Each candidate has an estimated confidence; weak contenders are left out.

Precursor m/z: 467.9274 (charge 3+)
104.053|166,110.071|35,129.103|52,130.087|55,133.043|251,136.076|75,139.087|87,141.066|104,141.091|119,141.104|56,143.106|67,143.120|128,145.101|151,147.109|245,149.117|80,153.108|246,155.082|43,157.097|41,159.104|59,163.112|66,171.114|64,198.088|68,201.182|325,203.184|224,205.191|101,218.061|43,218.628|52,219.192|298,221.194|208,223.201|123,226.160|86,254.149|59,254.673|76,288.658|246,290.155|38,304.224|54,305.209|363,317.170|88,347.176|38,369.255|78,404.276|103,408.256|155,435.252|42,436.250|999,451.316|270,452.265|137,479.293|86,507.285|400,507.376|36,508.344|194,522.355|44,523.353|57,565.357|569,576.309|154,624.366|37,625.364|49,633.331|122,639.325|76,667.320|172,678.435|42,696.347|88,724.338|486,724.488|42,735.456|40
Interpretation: [+304.2054]-MAC[+57.0215]GLGGK[+304.2054]
Posterior probability: 99%
Molecular formula: C45[13C]14H104N16[15N]2O16S2
Error: -9.0 ppm
Intensity explained: 48%
Residues whose order the peaks leave open: none
Identified fragments: 104.053: imm M; 133.043: imm C(cam); 226.160: y1(2+); 254.673: y2(2+); 305.209: intact tag; 408.256: a1; 436.250: b1; 451.316: y1; 479.293: a2; 507.285: b2; 508.344: y2; 565.357: y3; 639.325: a3; 667.320: b3; 678.435: y4; 724.338: b4; 735.456: y5

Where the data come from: The biological material was derived from Capra hircus. Conditions of this sample: strain: Anhui white goat; material: ovary; itraq mix: prepubertal and pubertal ovaries. Protein cleavage by trypsin. Which instrument? Q Exactive HF.